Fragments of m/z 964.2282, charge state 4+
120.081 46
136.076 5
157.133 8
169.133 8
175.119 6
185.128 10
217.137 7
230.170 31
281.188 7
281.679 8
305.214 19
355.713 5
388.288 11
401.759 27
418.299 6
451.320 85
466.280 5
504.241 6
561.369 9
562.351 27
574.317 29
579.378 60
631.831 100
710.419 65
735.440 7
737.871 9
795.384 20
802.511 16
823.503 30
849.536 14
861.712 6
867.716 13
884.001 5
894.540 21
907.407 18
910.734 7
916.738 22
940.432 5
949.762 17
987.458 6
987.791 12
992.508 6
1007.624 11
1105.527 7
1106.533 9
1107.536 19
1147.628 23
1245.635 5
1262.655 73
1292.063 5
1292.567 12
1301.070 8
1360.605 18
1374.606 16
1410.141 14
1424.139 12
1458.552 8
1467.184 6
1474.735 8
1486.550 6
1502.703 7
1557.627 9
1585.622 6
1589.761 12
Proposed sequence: [TMTpro]-IRLDETDDPDDYGDRESGC[Carbamidomethyl]SFVLALMQK[TMTpro]
Posterior probability: 99%
Alternatives: none found
PTMs: a TMTpro tag on the N-terminus, carbamidomethylation on C19 and a TMTpro tag on K28; Mass error: +1.1 ppm; Explained intensity: 77%; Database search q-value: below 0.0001; Protein's organism: Homo sapiens; Measured neutral mass: 3852.884 Da; Order taken from the database: R2-D4, T6-D7, P9-D10, Y12-S20
Peak annotations:
y1	451.320
y2	579.378
y3	710.419
y3 2+	355.713
y4	823.503
y5	894.540
y6	1007.624
b1	418.299
b4	802.511
b4 2+	401.759
b5 2+	466.280
b7	1147.628
b7 2+	574.317
b8	1262.655
b8 2+	631.831
b10	1474.735
b10 2+	737.871
b11	1589.761
b11 2+	795.384
b20 2+	1301.070
b20 3+	867.716
b21 2+	1374.606
b21 3+	916.738
b22 2+	1424.139
b22 3+	949.762
b23 3+	987.458
y2-H2O	561.369
y2-NH3	562.351
y2-NH3 2+	281.679
b8-NH3	1245.635
b20-H2O 2+	1292.063
b20-NH3 2+	1292.567
int(LA-CO)	157.133
int(LA)	185.128
F immonium	120.081
Y immonium	136.076
tag ion	305.214
b23 3+ M+1	987.791

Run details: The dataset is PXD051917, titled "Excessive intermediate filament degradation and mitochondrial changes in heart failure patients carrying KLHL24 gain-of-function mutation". In terms of species, the sample is from Homo sapiens. enzyme=trypsin. Mass spectrometer Orbitrap Exploris 480, fragmentation HCD.